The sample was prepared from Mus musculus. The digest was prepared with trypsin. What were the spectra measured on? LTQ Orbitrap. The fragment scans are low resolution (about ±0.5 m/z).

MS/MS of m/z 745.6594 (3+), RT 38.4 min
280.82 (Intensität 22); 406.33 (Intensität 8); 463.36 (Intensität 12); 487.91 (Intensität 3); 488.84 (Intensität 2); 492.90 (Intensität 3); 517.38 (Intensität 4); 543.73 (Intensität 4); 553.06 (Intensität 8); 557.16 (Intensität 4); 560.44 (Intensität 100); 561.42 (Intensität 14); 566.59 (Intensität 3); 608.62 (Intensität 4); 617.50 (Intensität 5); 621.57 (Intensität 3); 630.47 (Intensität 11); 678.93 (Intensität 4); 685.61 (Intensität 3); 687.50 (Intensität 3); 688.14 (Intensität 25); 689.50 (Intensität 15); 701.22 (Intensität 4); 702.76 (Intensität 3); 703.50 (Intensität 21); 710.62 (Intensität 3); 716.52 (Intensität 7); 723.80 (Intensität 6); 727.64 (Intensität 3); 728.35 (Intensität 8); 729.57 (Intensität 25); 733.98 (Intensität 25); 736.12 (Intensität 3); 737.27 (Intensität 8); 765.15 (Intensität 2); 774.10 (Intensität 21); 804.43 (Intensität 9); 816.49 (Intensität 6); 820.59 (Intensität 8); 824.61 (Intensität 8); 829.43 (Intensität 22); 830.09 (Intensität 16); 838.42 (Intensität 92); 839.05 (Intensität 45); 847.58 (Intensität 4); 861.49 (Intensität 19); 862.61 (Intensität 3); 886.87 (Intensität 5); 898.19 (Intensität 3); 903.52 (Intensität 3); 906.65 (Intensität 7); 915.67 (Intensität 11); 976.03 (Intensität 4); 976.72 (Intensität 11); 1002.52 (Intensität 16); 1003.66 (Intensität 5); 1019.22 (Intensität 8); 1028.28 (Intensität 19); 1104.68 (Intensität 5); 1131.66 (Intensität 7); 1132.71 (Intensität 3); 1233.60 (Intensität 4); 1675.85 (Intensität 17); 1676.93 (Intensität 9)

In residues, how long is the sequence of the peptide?
Its length is 19 residues.

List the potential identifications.
MR[Label:13C(6)]EDYDSVEQDGDEPGPQR[Label:13C(6)], secure

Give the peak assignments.
280.82 = y5(2+); 406.33 = y3; 463.36 = y4; 553.06 = y10(2+); 560.44 = y5; 561.42 = y5 13C; 566.59 = b9(2+); 617.50 = y11(2+); 630.47 = b10(2+); 678.93 = b11-H2O(2+); 688.14 = b11(2+); 689.50 = y6; 710.62 = y13(2+); 716.52 = b12(2+); 774.10 = b13(2+); 804.43 = y7; 816.49 = b6; 829.43 = b14-H2O(2+); 838.42 = b14(2+); 861.49 = y8; 862.61 = y8 13C; 886.87 = b15(2+); 903.52 = b7; 915.67 = b16(2+); 976.72 = y9; 1002.52 = b8; 1003.66 = b8 13C; 1028.28 = b18(2+); 1104.68 = y10; 1131.66 = b9; 1132.71 = b9 13C; 1233.60 = y11; 1675.85 = b14; 1676.93 = b14 13C

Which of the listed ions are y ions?
y3, y4, y5, y6, y7, y8, y9, y10, y11 and y13.

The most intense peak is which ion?
The peak at m/z 560.44 belongs to y5, i.e. the last 5 residues (PGPQR), charge 1+.

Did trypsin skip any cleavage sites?
None.

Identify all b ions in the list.
b6, b7, b8, b9, b10, b11, b12, b13, b14, b15, b16 and b18.